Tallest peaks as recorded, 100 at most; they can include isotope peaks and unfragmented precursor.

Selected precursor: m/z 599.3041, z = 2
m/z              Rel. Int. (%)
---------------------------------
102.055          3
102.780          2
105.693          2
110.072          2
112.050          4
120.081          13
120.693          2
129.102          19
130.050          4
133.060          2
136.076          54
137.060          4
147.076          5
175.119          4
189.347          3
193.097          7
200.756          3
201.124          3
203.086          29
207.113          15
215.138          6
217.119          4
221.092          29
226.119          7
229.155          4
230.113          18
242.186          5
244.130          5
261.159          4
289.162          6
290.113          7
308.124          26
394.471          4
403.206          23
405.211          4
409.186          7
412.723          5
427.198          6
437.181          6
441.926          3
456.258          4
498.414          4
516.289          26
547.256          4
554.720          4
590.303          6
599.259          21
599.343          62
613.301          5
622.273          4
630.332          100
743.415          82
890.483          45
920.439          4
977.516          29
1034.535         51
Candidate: YGSFLNLNNR
Confidence: 99%
Runners-up: none found
Modified residues: none
Molecular formula: C53H80N16O16
Calculated mass: 1196.5938 Da
Bond coverage: 9 of 9
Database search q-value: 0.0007
Protein's organism: Exaiptasia diaphana
Precursor neutral mass: 1196.594 Da
Assigned peaks: 120.081 is imm(F); 136.076 is imm(Y); 175.119 is y1; 193.097 is a2; 221.092 is b2; 261.159 is internal FL; 289.162 is y2; 290.113 is b3-H2O; 308.124 is b3; 403.206 is y3; 405.211 is internal GSFL; 437.181 is b4-H2O; 516.289 is y4; 590.303 is parent-H2O^2; 613.301 is y5-NH3; 630.332 is y5; 743.415 is y6; 890.483 is y7; 977.516 is y8; 1034.535 is y9

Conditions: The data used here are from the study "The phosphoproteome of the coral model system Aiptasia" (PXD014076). The sample material stems from Exaiptasia diaphana. Phosphoproteomics of the sea anemone Aiptasia comparing aposymbiotic (symbiont-free) and symbiotic anemones. Sample conditions: material: whole anemones; extract: TiO2 phosphopeptide enrichment after high pH fractionation. Digestion was done with trypsin. Fragment m/z values are singly charged equivalents where a charge could be assigned, and as recorded otherwise.